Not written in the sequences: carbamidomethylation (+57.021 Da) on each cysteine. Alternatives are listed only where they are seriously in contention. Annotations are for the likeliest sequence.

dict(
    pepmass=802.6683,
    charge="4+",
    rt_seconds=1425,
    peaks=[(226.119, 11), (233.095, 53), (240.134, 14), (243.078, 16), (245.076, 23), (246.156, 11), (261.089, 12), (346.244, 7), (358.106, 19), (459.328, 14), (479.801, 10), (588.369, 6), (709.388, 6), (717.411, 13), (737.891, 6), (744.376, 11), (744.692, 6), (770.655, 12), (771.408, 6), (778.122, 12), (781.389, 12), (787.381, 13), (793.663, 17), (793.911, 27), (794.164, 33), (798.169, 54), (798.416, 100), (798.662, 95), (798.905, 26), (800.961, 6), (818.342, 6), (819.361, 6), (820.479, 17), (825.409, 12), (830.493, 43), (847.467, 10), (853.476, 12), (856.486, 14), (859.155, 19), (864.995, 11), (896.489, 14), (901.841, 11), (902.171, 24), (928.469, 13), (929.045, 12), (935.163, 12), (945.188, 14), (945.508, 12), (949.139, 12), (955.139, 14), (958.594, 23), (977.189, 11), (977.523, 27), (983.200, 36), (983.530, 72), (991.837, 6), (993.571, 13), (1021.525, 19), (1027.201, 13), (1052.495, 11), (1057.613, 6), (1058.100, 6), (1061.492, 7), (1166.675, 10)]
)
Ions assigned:
a2	233.095
b2-H2O	243.078
int. DE	245.076
b2	261.089
y3	346.244
b3-H2O	358.106
y4	459.328
y8++	479.801
y5	588.369
y6	717.411
precursor-H2O++++	798.169
precursor-NH3++++	798.416
precursor-NH3++++ isotope	798.662
y13++	800.961
y20+++	820.479
y7	830.493
y14-NH3++	856.486
y14++	864.995
y22+++	901.841
y22+++ isotope	902.171
y15++	929.045
y8	958.594
y24+++	983.200
y24+++ isotope	983.530
b17-H2O++	1052.495
b17++	1061.492
Likeliest peptide: EMDEEDKAFKQKQKEEQKKLEELKAK
P(correct): 0.99
Alternatives: none
Monoisotopic mass: 3206.6493 Da; Cleavages seen: 13 of 25; Protein: Translation machinery-associated protein 7 (TMA7, Q9Y2S6); Location: 21-46; Protein's organism: Homo sapiens; Measured neutral mass: 3206.644 Da; Stretches of unproven order: E1-M2, D3-E4, E5-D6, K7-Q11, K14-Q17, K24-K26

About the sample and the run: The sample analysed here came from Homo sapiens. The sample: clinical group: rheumatoid arthritis; material: CD14+ monocytes; method: LC-MS/MS Q Exactive. The protein sample was treated with trypsin for digestion. The peptide ions were fragmented by HCD.